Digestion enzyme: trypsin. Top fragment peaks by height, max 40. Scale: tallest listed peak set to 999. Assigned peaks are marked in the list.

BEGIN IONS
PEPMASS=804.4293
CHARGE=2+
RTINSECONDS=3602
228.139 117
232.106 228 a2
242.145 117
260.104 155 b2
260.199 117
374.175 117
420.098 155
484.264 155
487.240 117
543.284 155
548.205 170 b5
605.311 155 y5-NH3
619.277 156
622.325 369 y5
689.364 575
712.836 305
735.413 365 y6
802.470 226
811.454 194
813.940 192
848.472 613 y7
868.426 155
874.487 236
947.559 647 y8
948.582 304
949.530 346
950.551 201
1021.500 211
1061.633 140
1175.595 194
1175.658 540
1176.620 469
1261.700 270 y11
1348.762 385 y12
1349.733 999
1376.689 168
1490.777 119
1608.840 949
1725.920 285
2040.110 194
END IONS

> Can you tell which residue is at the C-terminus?
Arginine, i.e. R.

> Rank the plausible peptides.
C(cam)VSSNIVLLTQAFR
Posterior probability: 0.99

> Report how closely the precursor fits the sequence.
m/z (calc) = 804.4323; error = -3.8 ppm.

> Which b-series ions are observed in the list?
b2 and b5.

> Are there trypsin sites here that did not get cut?
Count: 0.